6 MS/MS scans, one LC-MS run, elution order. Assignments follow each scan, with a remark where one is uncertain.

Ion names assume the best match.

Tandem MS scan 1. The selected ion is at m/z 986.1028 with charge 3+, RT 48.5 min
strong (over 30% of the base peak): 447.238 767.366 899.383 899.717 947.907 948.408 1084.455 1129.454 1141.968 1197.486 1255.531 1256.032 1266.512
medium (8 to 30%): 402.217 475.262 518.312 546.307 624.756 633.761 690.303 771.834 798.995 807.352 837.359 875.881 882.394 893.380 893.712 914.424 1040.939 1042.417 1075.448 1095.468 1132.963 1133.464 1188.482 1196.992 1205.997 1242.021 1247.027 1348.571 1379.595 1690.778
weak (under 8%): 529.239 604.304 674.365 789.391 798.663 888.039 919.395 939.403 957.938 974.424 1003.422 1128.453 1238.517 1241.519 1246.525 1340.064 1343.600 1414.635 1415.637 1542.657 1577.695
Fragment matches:
mz,ion
475.262,y5
604.304,y6
767.366,y7
882.394,y8
1042.417,y9
1129.454,y10
1266.512,y11
633.761,y11++
1379.595,y12
690.303,y12++
1542.657,y13
771.834,y13++
807.352,y14++
875.881,y15++
919.395,y16++
947.907,y17++
1040.939,y19++
1084.455,y20++
1141.968,y21++
1205.997,y22++
1255.531,y23++
837.359,y23+++
1348.571,y24++
899.383,y24+++
948.408,y25+++
447.238,b3
546.307,b4
674.365,b5
789.391,b6
1343.600,b12
1414.635,b13
1577.695,b14
1690.778,b15
914.424,b16++
957.938,b17++
1095.468,b19++
1241.519,b21++
624.756,y11-H2O++
939.403,y17-NH3++
1003.422,y18-H2O++
1075.448,y20-H2O++
1132.963,y21-H2O++
1133.464,y21-NH3++
1196.992,y22-H2O++
1197.486,y22-NH3++
1246.525,y23-H2O++
1247.027,y23-NH3++
1340.064,y24-NH3++
518.312,a4
529.239,internal-WVQD
899.717,y24+++ M+1
1242.021,b21++ M+1
1256.032,y23++ M+1
1415.637,b13 M+1
Sequences that fit:
1. LFWVQDSGEGSHAYIHSC(cam)DYEGGSVR, 0.99
Formula: C129H182N36O43S
Calculated monoisotopic mass: 2955.2882 Da
Protein's organism: Mus musculus
Order not shown by the fragments: G8-E9, G22-R26

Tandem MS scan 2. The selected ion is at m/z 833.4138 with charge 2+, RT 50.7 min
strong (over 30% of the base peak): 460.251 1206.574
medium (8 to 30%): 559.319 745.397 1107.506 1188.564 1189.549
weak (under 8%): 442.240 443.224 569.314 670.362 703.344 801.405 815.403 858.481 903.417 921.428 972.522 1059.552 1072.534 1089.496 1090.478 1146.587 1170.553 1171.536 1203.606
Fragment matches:
mz,ion
569.314,y5
670.362,y6
1072.534,y10
703.344,y12++
801.405,precursor-CH4SO++
Sequences that fit:
1. LM(ox)FWSSEVTGSLHR, 0.90
Formula: C74H112N20O22S
Calculated monoisotopic mass: 1664.7981 Da
Protein's organism: Mus musculus
Order not shown by the fragments: L1-M2, F3-W4, S5-V8, G10-R14

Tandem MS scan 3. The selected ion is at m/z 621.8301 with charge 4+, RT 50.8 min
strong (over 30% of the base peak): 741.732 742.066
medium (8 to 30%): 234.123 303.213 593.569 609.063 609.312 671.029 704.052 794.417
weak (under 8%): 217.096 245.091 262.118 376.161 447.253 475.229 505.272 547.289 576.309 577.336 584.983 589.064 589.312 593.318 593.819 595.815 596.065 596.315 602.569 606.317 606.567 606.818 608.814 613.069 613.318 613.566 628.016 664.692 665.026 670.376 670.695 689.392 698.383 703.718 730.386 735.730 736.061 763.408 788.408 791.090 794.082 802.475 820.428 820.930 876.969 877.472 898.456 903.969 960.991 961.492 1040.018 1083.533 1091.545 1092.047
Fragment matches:
mz,ion
303.213,y2
505.272,y4
576.309,y5
689.392,y6
802.475,y7
577.336,y10++
670.376,y11++
447.253,y11+++
763.408,y13++
820.428,y14++
547.289,y14+++
876.969,y15++
584.983,y15+++
670.695,y17+++
703.718,y18+++
741.732,y19+++
593.318,y20++++
262.118,b2
376.161,b3
475.229,b4
898.456,b15++
1091.545,b19++
245.091,b2-NH3
234.123,a2
593.569,y20++++ M+1
593.819,y20++++ M+2
671.029,y17+++ M+1
704.052,y18+++ M+1
742.066,y19+++ M+1
820.930,y14++ M+1
877.472,y15++ M+1
1092.047,b19++ M+1
Sequences that fit:
1. NFNVEKINGEWHTIILASDKR, 0.99
Formula: C111H174N32O33
Calculated monoisotopic mass: 2483.2921 Da
Order not shown by the fragments: E5-K6, G9-E10, H12-I14, S18-D19, K20-R21

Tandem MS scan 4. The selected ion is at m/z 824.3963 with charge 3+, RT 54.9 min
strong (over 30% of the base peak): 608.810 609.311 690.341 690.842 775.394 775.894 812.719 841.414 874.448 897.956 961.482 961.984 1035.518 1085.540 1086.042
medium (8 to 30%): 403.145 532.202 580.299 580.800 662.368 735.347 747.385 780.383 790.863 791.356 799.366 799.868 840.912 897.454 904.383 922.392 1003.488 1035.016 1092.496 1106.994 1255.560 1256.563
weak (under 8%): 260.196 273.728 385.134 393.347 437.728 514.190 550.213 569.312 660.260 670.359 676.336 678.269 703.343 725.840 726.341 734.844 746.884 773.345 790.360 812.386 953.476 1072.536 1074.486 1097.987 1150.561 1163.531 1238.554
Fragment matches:
mz,ion
260.196,y2
662.368,y6
874.448,y8
437.728,y8++
1003.488,y9
580.299,y10++
608.810,y11++
690.341,y12++
746.884,y13++
775.394,y14++
840.912,y15++
897.454,y16++
961.482,y17++
1035.016,y18++
1085.540,y19++
403.145,b4
550.213,b5
678.269,b6
791.356,b7
922.392,b8
1092.496,b10
1255.560,b11
734.844,b13++
799.366,b14++
385.134,b4-H2O
532.202,b5-H2O
660.260,b6-H2O
773.345,b7-H2O
904.383,b8-H2O
1074.486,b10-H2O
725.840,b13-H2O++
790.360,b14-H2O++
1097.987,b20-NH3++
580.800,y10++ M+1
609.311,y11++ M+1
690.842,y12++ M+1
726.341,b13-H2O++ M+1
775.894,y14++ M+1
790.863,b14-H2O++ M+1
799.868,b14++ M+1
841.414,y15++ M+1
897.956,y16++ M+1
1256.563,b11 M+1
Sequences that fit:
1. DGETFQLMGLYGREPDLSSDIK, 0.99
Formula: C107H167N27O38S
Calculated monoisotopic mass: 2470.1686 Da
Order not shown by the fragments: D1-E3, P15-D16, L17-D20, I21-K22

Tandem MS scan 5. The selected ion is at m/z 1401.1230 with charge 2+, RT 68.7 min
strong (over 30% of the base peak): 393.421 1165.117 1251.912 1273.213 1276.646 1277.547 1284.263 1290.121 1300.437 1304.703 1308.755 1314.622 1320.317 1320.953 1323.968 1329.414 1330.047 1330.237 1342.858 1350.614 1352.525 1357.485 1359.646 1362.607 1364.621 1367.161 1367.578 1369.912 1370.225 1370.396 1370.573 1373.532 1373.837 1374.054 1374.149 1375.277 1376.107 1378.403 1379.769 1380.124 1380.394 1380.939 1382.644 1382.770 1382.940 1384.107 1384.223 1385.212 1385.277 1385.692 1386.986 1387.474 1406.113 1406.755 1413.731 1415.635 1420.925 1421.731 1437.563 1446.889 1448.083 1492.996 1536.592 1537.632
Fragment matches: nothing assigned
Sequences that fit: no peptide assigned

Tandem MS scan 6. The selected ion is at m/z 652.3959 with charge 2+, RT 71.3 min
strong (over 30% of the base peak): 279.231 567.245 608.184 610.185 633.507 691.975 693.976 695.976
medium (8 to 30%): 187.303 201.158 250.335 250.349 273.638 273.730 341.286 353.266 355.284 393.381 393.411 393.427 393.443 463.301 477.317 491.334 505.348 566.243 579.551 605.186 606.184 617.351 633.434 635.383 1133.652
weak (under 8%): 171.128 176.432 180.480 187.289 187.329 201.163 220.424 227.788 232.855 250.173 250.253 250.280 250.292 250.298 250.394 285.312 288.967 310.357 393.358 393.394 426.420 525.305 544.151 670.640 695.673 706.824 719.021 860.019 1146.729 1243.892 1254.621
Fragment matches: nothing assigned
Sequences that fit: unassigned

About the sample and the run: The biological material was derived from Mus musculus. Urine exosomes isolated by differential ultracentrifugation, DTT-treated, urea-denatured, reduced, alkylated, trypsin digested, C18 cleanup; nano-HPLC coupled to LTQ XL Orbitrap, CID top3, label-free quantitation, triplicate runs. Experimental condition: genotype: humanized sickle cell disease (Townes); material: urinary exosomes. Protease: trypsin. Fragmentation = CID.